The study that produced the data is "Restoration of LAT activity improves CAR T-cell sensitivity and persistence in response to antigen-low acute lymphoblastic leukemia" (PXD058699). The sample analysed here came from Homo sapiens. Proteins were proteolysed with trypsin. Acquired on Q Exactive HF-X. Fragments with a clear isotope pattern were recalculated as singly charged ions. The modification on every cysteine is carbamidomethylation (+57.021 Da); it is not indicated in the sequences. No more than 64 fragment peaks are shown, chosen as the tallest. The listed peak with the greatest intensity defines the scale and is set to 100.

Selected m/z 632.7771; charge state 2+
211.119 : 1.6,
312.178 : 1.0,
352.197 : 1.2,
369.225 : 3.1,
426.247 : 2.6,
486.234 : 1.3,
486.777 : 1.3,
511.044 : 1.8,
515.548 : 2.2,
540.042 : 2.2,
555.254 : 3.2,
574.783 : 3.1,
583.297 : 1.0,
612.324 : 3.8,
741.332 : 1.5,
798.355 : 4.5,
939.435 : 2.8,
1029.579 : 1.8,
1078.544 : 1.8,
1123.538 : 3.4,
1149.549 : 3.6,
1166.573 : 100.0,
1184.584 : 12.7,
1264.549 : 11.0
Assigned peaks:
y3: 369.225
y4: 426.247
y5: 612.324
b4: 486.234
y3-NH3: 352.197
y8-H3PO4: 939.435
b2-NH3: 211.119
b5-H3PO4: 555.254
b6-H3PO4: 741.332
b7-H3PO4: 798.355
parent: 1264.549
What it could be: {"AREES(+79.97)WGPPR": "very likely, 90%"}
Modified residues: phosphorylation on S5 | Molecular formula: C51H78N17O19P | Calculated monoisotopic mass: 1263.5398 Da | Explained intensity: 21% | Protein match: Eukaryotic translation initiation factor 3 subunit A (EIF3A, Q14152) | Protein's organism: Homo sapiens | Measured neutral mass: 1263.540 Da | Residues the ladder does not order: A1-E4, P8-R10